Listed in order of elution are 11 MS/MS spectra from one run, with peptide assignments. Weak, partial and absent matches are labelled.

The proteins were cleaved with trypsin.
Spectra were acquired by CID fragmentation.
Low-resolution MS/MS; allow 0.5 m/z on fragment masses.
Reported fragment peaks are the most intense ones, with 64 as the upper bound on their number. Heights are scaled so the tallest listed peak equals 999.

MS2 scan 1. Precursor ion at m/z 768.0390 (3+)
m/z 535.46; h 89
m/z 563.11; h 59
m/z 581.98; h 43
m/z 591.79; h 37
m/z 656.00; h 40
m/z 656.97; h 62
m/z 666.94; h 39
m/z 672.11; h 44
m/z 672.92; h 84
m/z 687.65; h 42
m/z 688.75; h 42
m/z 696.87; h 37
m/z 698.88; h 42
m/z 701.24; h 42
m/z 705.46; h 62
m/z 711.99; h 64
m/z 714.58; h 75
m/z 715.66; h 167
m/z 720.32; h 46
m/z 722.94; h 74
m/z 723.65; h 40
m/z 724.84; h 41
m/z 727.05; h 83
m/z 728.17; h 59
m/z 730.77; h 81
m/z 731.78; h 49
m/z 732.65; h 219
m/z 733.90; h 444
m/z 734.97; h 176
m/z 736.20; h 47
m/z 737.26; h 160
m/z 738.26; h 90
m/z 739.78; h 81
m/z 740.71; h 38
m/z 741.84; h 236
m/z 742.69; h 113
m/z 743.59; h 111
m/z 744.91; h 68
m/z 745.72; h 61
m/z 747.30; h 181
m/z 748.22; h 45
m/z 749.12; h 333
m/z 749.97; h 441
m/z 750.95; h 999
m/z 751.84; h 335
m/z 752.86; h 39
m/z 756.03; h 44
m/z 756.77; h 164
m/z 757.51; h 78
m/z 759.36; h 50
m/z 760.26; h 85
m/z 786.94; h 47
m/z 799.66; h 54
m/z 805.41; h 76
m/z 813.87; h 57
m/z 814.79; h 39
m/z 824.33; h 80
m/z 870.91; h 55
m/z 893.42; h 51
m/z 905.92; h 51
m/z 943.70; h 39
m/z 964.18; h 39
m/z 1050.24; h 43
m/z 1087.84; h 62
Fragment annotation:
805.41,y8
535.46,b8^2+
749.12,b12^2+
Hits:
1. (+57.02)-RQAQQERDELADEIANSSGK - very low, 35%
2. none of these - moderate, 65%

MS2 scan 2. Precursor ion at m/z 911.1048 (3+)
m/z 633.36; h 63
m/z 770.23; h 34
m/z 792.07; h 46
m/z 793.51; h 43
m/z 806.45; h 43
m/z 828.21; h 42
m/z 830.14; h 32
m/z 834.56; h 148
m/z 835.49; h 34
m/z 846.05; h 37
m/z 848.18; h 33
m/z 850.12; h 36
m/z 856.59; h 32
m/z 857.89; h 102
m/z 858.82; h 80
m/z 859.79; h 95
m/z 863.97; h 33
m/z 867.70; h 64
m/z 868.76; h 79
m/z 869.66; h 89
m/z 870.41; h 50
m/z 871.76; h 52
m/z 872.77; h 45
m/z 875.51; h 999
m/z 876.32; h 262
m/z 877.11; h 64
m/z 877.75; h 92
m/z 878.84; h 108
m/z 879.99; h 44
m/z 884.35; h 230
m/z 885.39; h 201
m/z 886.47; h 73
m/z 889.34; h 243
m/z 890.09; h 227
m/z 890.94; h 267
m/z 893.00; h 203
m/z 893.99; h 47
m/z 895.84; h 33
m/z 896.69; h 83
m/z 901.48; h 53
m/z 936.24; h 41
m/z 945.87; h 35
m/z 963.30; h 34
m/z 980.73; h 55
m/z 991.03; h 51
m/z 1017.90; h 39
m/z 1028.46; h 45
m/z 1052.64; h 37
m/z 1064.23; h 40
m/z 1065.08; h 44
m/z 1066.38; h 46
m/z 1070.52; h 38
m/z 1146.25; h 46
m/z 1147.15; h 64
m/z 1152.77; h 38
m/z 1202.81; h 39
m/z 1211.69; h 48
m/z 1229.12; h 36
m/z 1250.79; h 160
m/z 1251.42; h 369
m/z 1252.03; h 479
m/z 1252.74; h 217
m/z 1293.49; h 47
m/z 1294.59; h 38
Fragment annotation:
806.45,y6
1252.03,y20^2+
877.75,y21^3+ +K
834.56,b14^2+
890.09,b15-H2O^2+
Hits:
1. TKPIWTRN(+0.98)PDDITQEEYGEFYK - very low, 20%
2. TKPIWTRNPDDITQ(+0.98)EEYGEFYK - very low, 15%
3. none of these - moderate, 65%
The site of the modification is ambiguous.

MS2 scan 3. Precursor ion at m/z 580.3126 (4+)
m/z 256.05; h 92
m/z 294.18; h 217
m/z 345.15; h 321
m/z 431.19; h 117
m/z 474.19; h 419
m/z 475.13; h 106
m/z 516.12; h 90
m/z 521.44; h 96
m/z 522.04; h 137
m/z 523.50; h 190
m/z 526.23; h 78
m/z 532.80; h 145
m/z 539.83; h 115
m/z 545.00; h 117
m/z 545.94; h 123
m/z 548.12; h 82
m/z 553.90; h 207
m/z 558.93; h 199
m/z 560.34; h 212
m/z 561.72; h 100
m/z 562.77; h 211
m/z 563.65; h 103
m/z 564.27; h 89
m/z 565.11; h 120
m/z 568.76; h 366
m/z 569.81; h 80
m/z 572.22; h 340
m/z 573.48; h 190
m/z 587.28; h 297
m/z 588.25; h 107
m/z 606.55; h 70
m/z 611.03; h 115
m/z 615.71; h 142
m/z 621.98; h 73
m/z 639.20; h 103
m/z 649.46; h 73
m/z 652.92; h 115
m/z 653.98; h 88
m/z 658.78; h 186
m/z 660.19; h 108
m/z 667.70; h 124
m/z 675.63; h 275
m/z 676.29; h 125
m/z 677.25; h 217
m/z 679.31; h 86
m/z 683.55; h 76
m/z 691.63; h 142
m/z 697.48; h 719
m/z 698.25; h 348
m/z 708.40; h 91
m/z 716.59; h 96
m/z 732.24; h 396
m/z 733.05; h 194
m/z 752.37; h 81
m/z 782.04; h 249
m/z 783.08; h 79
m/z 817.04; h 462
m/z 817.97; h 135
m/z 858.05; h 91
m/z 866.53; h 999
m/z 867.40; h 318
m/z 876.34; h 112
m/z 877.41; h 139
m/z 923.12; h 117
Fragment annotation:
345.15,y3 +GIR
474.19,y4 +E
587.28,y5 +L
708.40,y12^2+
697.48,y18^3+
526.23,b13^3+
817.04,b14^2+ +G
866.53,b15^2+ +V
923.12,b16^2+ +L
475.13,y4 iso1
588.25,y5 iso1
Hits:
1. LDPHLVLDQLRC(+57.02)N(+0.98)GVLEGIR - high, 85%
2. LDPHLVLDQLR(+0.98)C(+57.02)NGVLEGIR - very low, 10%
The site of the modification is ambiguous.

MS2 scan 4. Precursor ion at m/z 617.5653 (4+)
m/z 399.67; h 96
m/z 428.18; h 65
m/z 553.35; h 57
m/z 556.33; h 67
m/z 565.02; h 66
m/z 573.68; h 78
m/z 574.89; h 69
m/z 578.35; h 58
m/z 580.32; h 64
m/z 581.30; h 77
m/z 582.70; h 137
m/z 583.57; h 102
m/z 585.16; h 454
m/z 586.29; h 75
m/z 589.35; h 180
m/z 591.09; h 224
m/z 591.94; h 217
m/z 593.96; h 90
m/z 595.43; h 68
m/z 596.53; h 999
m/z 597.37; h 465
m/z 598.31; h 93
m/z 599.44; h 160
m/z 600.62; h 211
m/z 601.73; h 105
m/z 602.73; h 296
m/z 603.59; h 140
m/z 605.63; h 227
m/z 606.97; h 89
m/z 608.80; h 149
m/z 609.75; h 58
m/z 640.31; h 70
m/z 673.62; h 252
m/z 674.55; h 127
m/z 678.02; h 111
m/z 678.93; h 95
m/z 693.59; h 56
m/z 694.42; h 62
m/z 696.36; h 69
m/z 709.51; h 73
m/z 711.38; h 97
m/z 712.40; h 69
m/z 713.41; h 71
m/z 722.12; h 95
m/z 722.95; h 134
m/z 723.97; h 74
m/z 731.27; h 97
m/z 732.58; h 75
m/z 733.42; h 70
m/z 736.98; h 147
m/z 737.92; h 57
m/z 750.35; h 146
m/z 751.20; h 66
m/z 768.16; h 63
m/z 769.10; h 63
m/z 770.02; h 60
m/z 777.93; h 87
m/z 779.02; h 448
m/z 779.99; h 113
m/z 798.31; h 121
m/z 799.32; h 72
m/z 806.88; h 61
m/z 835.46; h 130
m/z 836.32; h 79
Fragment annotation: none made
Hits: no peptide assigned

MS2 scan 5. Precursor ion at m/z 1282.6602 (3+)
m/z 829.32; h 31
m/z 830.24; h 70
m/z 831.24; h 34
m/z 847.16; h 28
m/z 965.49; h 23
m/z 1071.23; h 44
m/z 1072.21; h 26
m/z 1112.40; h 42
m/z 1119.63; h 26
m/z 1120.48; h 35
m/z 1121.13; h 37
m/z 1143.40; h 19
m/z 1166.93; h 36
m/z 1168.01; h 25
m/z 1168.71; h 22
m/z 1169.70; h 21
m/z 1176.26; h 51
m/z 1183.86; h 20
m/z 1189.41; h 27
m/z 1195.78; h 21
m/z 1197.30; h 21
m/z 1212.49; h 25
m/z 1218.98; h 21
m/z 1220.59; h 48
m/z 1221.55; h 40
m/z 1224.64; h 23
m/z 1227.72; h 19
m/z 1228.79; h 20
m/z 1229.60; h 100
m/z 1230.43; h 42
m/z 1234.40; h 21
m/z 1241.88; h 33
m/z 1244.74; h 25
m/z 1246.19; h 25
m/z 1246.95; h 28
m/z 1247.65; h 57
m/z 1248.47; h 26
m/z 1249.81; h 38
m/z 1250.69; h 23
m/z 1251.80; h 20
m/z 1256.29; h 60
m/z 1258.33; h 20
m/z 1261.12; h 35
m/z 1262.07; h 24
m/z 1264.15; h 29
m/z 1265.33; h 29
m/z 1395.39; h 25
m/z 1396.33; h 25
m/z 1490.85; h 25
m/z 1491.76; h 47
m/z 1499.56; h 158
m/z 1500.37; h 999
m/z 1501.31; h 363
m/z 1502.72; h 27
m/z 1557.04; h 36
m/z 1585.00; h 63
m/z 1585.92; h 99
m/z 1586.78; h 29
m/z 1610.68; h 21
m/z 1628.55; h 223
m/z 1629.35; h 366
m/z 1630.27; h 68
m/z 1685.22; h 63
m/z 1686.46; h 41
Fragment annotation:
1071.23,y19^2+
1500.37,y27^2+
1557.04,y28^2+ +I
1629.35,y30^2+ +SG
1229.60,y34^3+
1119.63,b20^2+
1246.19,b23^2+ +PGV
Hits:
1. C(+57.02)TNTISGIPFN(+0.98)SISLVNVYRPGVHC(+57.02)ADVEVIATLK - low, 50%
2. C(+57.02)TNTISGIPFNSISLVN(+0.98)VYRPGVHC(+57.02)ADVEVIATLK - very low, 10%
3. C(+57.02)TN(+0.98)TISGIPFNSISLVNVYRPGVHC(+57.02)ADVEVIATLK - very low, 10%
4. C(+57.02)TNTISGIPFNSISLVNVYRPGVHC(+57.02)ADVEVIATLK selected as M+1 - very low, 5%
5. none of these - very low, 25%

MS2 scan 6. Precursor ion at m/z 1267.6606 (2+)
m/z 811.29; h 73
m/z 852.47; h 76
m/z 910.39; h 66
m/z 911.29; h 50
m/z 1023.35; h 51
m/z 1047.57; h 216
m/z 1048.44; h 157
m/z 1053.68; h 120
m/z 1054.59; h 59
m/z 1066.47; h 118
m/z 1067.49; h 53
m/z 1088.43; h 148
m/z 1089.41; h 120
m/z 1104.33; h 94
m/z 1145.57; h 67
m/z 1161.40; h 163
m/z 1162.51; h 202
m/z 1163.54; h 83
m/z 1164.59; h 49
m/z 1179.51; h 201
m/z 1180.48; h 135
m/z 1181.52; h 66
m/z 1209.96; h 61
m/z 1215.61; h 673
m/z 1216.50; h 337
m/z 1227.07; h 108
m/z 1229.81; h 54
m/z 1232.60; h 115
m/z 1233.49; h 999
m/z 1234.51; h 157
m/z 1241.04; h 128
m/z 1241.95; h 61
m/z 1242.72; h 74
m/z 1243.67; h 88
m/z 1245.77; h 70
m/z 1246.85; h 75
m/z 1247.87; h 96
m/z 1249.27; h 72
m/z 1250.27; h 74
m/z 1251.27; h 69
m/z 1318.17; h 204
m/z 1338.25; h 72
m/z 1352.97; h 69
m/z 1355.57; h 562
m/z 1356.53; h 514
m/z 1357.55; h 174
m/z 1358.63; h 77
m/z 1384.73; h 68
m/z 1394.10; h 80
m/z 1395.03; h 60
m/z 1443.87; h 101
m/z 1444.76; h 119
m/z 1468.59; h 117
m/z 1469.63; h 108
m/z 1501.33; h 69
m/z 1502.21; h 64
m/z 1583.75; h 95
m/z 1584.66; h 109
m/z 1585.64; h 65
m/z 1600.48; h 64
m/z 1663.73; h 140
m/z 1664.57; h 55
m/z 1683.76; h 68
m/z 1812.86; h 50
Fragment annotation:
1088.43,y9
1355.57,y12 +PGL
1468.59,y13 +L
1583.75,y14 +D
1047.57,y19^2+
1066.47,b10
1179.51,b11 +L
1162.51,b11-NH3
1161.40,b11-H2O or y21^2+
1067.49,b10 iso1
1089.41,y9 iso1
1163.54,b11-NH3 iso1
1180.48,b11 iso1
1356.53,y12 iso1
1469.63,y13 iso1
1584.66,y14 iso1
Hits:
1. (+57.02)-GVNLPNAEVDLPGLSEQDLLDLR - very low, 35%
2. none of these - moderate, 65%

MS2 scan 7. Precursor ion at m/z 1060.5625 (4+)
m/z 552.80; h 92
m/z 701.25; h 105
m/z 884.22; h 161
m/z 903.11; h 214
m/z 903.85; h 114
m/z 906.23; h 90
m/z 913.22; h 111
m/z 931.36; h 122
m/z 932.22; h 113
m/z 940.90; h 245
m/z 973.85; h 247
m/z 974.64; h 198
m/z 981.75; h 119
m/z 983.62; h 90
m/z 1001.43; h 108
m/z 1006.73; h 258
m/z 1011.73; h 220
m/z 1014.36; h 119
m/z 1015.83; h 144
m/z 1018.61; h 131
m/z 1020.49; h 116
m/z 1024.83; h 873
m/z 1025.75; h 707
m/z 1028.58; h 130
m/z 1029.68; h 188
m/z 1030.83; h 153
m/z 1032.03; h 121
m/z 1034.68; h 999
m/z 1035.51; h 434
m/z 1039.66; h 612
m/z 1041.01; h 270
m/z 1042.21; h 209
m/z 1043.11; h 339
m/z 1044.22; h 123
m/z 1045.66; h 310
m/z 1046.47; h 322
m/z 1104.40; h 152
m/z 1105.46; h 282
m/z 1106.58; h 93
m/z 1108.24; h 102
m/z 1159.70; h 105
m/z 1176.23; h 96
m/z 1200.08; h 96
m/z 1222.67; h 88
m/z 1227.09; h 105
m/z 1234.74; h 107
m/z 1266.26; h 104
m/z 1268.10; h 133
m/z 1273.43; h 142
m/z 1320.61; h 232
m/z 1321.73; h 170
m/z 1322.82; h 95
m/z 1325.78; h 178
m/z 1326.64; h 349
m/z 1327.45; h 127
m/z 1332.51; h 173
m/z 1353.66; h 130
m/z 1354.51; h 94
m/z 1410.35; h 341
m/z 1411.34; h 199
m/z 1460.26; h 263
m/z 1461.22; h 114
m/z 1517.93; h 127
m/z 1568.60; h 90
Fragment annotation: none made
Hits: unassigned

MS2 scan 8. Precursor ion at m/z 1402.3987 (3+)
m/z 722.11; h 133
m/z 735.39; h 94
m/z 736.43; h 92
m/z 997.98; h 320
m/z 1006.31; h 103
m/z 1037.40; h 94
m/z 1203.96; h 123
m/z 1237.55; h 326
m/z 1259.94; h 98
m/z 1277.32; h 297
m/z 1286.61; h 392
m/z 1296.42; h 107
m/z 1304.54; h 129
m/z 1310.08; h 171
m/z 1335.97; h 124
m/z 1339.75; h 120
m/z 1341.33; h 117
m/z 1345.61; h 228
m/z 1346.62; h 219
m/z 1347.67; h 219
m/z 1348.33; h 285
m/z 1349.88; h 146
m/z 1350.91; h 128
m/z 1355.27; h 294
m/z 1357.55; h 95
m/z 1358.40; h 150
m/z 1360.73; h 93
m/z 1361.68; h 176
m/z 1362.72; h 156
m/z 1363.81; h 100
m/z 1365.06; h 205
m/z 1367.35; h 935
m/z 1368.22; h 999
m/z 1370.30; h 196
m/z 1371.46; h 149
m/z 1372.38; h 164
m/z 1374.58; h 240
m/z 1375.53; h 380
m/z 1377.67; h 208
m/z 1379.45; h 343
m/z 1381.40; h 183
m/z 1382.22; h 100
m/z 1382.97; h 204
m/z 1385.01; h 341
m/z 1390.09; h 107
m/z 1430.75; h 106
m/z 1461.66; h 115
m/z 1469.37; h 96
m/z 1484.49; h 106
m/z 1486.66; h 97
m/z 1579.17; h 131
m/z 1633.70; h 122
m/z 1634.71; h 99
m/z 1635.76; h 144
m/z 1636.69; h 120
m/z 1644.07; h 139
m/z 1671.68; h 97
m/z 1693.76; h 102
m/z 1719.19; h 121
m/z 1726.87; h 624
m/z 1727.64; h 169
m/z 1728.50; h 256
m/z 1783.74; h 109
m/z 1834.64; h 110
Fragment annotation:
1345.61,y12
1633.70,y15 +SSN
1357.55,y24^2+
1726.87,y31^2+
1783.74,y32^2+ +I
1286.61,b24^2+
1430.75,b27^2+ +SSN
1635.76,b31^2+
1671.68,b32^2+ +A
735.39,b8-H2O
1377.67,b14-NH3
1346.62,y12 iso1
1634.71,y15 iso1
Hits:
1. AVAALLTIPEAEKSPLM(+15.99)SEFQ(+0.98)SQISSNPELAAIFESIQK - very low, 25%
2. AVAALLTIPEAEKSPLM(+15.99)SEFQSQ(+0.98)ISSNPELAAIFESIQK - very low, 20%
3. AVAALLTIPEAEKSPLM(+15.99)SEFQSQISSN(+0.98)PELAAIFESIQK - very low, 10%
4. none of these - low, 45%
The site of the modification is ambiguous.

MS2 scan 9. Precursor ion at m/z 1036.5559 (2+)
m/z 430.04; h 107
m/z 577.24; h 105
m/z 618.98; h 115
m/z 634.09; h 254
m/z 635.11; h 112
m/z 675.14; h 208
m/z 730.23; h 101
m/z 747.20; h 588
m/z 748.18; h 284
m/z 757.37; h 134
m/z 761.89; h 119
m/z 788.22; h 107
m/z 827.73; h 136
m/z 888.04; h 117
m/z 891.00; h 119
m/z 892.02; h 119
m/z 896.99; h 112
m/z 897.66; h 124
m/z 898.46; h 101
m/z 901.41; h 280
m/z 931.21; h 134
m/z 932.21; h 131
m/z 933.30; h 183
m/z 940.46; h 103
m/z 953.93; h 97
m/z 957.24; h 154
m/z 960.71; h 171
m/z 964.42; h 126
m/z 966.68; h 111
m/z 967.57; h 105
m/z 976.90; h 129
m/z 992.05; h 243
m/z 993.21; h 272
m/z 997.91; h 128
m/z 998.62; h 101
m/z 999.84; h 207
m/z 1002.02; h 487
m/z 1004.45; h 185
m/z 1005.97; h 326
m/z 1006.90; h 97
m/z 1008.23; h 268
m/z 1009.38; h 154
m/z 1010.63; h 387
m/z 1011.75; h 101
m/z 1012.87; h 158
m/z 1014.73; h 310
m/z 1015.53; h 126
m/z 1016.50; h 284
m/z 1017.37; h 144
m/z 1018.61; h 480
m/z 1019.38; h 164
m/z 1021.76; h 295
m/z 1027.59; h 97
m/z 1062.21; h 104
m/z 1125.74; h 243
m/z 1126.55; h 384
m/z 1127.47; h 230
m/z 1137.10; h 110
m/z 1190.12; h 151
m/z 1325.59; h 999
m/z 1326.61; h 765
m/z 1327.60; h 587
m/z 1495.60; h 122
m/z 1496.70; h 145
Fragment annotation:
675.14,y5
788.22,y6 +L
901.41,y7 +L
1325.59,y11
1495.60,y13 +GI
430.04,b4
577.24,b5 +F
634.09,b6 +G
747.20,b7 +I
957.24,b9 +PL
1027.59,precursor-H2O^2+
635.11,b6 iso1
748.18,b7 iso1
1326.61,y11 iso1
Hits:
1. (+57.02)-DSGLFGIPLTILLEQDQR - moderate, 65%
2. none of these - very low, 35%

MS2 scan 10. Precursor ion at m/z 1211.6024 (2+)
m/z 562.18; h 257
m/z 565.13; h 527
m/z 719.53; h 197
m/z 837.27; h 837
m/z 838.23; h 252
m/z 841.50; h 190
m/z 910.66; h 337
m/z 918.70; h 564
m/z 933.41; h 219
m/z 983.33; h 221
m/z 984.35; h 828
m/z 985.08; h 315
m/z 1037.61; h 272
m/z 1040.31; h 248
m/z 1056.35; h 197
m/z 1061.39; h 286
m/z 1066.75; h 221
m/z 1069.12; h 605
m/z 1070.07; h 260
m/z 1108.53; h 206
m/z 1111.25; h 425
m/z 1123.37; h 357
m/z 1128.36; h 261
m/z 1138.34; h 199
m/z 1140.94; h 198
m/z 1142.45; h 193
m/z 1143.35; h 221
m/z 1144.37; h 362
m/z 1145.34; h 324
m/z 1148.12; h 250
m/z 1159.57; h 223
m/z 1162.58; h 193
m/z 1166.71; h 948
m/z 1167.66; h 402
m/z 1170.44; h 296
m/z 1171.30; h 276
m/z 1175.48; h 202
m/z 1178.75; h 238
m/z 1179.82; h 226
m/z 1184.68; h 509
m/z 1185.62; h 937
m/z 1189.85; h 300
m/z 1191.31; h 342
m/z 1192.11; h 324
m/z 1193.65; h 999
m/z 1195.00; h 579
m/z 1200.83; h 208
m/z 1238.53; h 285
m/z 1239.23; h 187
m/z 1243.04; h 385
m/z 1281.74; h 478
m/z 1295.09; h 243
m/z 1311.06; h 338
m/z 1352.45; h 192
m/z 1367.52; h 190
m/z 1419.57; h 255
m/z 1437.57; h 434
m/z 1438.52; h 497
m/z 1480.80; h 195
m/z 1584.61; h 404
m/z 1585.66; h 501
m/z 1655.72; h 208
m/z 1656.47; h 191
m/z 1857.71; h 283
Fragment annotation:
985.08,y9
1056.35,y10 +A
1143.35,y11 +S
1584.61,y15
1166.71,b12
1437.57,b15 +LSA
1238.53,y12-H2O
1352.45,y13-H2O
1419.57,b15-H2O
1655.72,y16 or b17
1167.66,b12 iso1
Hits:
1. AATAPLLEAVDNLSAFASNPEFSS - low, 40%
2. none of these - low, 60%

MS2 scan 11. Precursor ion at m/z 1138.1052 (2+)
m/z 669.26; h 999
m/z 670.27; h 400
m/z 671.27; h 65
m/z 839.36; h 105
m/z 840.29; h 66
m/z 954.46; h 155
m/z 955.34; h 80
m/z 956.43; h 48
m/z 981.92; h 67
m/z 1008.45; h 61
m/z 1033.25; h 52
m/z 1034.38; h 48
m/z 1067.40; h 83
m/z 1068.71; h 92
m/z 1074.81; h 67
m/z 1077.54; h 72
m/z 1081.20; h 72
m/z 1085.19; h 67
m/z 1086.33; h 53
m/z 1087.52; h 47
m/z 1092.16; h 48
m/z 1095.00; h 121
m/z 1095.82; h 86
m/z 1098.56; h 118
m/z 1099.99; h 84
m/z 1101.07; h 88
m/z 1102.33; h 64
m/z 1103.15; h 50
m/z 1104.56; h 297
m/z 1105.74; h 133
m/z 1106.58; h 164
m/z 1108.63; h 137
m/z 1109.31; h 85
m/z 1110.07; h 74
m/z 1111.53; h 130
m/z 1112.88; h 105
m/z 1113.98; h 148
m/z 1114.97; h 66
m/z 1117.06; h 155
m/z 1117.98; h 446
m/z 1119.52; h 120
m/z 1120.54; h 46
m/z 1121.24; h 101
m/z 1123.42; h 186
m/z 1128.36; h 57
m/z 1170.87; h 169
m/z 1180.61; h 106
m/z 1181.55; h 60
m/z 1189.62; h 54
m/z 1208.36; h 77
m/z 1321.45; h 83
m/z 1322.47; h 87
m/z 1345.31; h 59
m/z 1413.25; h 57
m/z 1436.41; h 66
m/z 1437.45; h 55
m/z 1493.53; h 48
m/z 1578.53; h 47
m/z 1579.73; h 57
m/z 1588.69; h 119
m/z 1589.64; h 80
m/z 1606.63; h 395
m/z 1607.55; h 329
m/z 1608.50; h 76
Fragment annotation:
669.26,y6
839.36,y8 +GI
954.46,y9 +D
1067.40,y10 +L
1180.61,y11 +L
1008.45,y18^2+
1208.36,b11
1321.45,b12 +L
1493.53,b14 +DG
1606.63,b15 +I
1588.69,b15-H2O
670.27,y6 iso1
840.29,y8 iso1
955.34,y9 iso1
1181.55,y11 iso1
1607.55,b15 iso1
Hits:
1. N(+0.98)GSLFEADFILLDGIPANVIR - moderate, 65%
2. none of these - very low, 35%